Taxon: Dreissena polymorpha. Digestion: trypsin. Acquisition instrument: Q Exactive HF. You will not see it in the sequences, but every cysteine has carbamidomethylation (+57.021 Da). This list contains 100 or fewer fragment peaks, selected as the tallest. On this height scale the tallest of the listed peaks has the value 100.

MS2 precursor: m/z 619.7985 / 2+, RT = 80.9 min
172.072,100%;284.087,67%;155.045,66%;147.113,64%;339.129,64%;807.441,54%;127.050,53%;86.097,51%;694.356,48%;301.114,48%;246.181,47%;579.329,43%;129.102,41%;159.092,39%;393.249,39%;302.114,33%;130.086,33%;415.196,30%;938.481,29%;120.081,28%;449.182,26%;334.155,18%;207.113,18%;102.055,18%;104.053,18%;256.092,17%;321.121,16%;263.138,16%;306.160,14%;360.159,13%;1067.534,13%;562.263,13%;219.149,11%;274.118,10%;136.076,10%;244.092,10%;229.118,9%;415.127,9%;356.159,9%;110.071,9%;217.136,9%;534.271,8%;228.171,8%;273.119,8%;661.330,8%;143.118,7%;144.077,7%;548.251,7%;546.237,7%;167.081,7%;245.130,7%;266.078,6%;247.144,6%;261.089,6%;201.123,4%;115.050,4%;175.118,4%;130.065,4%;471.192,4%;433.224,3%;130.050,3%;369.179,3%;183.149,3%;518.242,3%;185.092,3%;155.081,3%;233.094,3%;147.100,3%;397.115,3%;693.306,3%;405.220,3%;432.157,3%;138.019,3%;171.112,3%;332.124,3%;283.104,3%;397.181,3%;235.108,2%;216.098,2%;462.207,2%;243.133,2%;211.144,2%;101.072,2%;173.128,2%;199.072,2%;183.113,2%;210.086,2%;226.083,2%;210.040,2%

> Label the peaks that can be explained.
86.10 is imm(L/I), 102.06 is imm(E), 104.05 is imm(M), 120.08 is imm(F), 129.10 is y1-H2O+, 130.09 is y1-NH3+, 144.08 is a2+, 147.11 is y1+, 155.05 is b2-NH3+, 159.09 is imm(W), 172.07 is b2+, 201.12 is internal-LD-CO, 216.10 is internal-NE-CO, 217.14 is internal-ML-CO, 219.15 is internal-FV-CO, 226.08 is internal-NE-H2O, 228.17 is y2-H2O+, 229.12 is internal-LD, 233.09 is internal-EM-CO, 244.09 is internal-NE, 245.13 is internal-ML, 246.18 is y2+, 247.14 is internal-FV, 261.09 is internal-EM, 273.12 is a3+, 274.12 is internal-DW-CO, 283.10 is b3-H2O+, 284.09 is b3-NH3+, 301.11 is b3+, 302.11 is internal-DW, 306.16 is internal-WF-CO, 334.16 is internal-WF, 360.16 is internal-MLD, 393.25 is y3+, 415.13 is b4-NH3+, 415.20 is internal-LDW, 432.16 is b4+, 433.22 is internal-WFV, 449.18 is internal-DWF, 546.24 is internal-MLDW, 548.25 is internal-DWFV, 562.26 is internal-LDWF, 579.33 is y4+, 694.36 is y5+, 807.44 is y6+, 938.48 is y7+

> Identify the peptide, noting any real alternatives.
GNEMLDWFVK
Posterior probability: 99%

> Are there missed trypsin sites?
Missed cleavages: none.